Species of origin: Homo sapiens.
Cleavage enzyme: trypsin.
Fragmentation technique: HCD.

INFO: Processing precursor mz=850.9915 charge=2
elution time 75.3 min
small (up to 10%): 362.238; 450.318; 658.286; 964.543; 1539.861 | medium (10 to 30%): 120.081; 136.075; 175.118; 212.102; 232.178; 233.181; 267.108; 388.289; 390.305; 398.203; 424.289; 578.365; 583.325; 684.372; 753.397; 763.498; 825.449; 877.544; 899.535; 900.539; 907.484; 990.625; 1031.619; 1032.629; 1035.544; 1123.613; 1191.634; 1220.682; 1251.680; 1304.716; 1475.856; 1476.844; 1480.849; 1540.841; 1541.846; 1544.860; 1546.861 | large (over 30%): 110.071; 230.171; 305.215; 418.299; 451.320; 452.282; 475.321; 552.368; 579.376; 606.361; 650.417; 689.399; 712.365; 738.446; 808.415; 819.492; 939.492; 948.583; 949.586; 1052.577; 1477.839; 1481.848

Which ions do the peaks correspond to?
y1 (451.320); y2 (552.368); y3 (738.446); y5 (948.583); b1 (418.299); b2 (475.321); b3 (606.361); b4 (753.397); y6-CH4SO (1031.619); b4-CH4SO (689.399); b6-CH4SO (899.535); a1 (390.305); a3 (578.365); cleaved tag (305.215); b6-CH4SO isotope (900.539)

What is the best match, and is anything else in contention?
(tmtpro)-LGMM(ox)PLWTK(tmtpro)
Probability: 98%

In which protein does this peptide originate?
Large ribosomal subunit protein uL3m (MRPL3, P09001), residues 104 to 112.

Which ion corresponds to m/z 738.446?
The peak at m/z 738.446 comes from y3, that is, the last 3 residues (WTK), charge 1+.